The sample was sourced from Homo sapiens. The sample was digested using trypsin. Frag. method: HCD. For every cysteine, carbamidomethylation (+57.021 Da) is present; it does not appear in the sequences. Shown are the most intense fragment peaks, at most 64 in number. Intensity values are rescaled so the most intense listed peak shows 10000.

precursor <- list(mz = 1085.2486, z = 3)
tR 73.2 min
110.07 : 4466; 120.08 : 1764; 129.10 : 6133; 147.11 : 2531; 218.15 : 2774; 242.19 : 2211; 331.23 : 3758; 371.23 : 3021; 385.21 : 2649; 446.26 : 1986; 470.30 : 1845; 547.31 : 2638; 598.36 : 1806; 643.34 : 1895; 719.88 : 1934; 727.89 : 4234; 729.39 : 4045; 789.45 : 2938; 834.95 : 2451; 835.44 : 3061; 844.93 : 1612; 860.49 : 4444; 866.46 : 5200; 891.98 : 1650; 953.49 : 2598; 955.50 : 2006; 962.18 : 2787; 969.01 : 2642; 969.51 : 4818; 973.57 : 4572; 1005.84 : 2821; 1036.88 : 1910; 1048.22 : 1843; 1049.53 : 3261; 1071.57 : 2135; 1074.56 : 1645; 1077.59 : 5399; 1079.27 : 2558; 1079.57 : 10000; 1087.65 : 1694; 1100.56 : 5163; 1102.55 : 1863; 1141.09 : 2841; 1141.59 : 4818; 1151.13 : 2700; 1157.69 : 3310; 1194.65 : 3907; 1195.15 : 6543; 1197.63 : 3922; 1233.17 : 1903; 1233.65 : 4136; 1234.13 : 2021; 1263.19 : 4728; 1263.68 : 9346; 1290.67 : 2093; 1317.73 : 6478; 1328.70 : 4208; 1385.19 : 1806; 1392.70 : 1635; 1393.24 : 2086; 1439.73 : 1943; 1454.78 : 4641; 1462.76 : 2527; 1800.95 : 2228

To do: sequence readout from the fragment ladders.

With a charge of 3+, the precursor at m/z 1085.2486 amounts to 3252.724 Da as a neutral molecule.

Start at 19.018 (water plus a proton) and follow the y series from the C-terminus:
y1 147.11: +128.09 = K
y2 218.15: +71.04 = A
y3 331.23: +113.08 = L/I
y4 446.26: +115.03 = D
y5 547.31: +101.05 = T
y7 789.45: +242.14 = a gap that may be E + L/I, or K + N (this step gives no order)
y8 860.49: +71.04 = A
y9 973.57: +113.08 = L/I
y11 1157.69: +184.12 = a gap that may be A + L/I (this step gives no order)
y12 1317.73: +160.04 = C(+57.02)
y13 1454.78: +137.05 = H
The last y ion falls 1798.95 short of MH+, which corresponds to a gap of unknown composition

b series, N-terminal end first, starting from the mass of a proton (1.007):
b2 242.19: +241.18 = a gap that may be K + L/I (this step gives no order)
b3 371.23: +129.04 = E
b4 470.30: +99.07 = V
b5 598.36: +128.06 = Q
b6 729.39: +131.03 = M
b7 866.46: +137.07 = H
b8 953.49: +87.03 = S
b9 1100.56: +147.07 = F
b10 1197.63: +97.07 = P

Between the cleavages of b 1197.63 and y 1454.78, by the precursor mass: 602.33 = a gap of unknown composition

These singly charged ions give only part of the sequence: [241.18 Da]EVQMHSFP[602.33 Da]HC[184.12 Da]LA[242.14 Da]TDLAK. Read L as L or I.

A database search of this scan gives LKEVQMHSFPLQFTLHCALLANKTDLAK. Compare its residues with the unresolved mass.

LK accounts for the 241.18 gap (calc. 241.179).
LQFTL accounts for the 602.33 gap (calc. 602.343).
AL accounts for the 184.12 gap (calc. 184.121).
NK accounts for the 242.14 gap (calc. 242.138).
Its calculated mass is 3252.715 Da, and the precursor gives 3252.724.

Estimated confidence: 0.99
Interpreted peaks:
immonium H: 110.07
immonium F: 120.08
y1-H2O: 129.10
y1: 147.11
y2: 218.15
b2: 242.19
y3: 331.23
b3: 371.23
y4: 446.26
b4: 470.30
y5: 547.31
b5: 598.36
b12(2+): 719.88
y13(2+): 727.89
b6: 729.39
y7: 789.45
y8: 860.49
b7: 866.46
b15-NH3(2+): 891.98
b8: 953.49
b16(2+): 969.01
b16(2+) isotope: 969.51
y9: 973.57
y19(2+): 1077.59
parent-NH3(3+): 1079.57
b9: 1100.56
b19(2+): 1141.09
b19(2+) isotope: 1141.59
y20(2+): 1151.13
y11: 1157.69
y21(2+): 1194.65
y21(2+) isotope: 1195.15
b10: 1197.63
b21(2+): 1233.17
y22(2+): 1263.19
y12: 1317.73
y23(2+): 1328.70
y24(2+): 1392.70
y13: 1454.78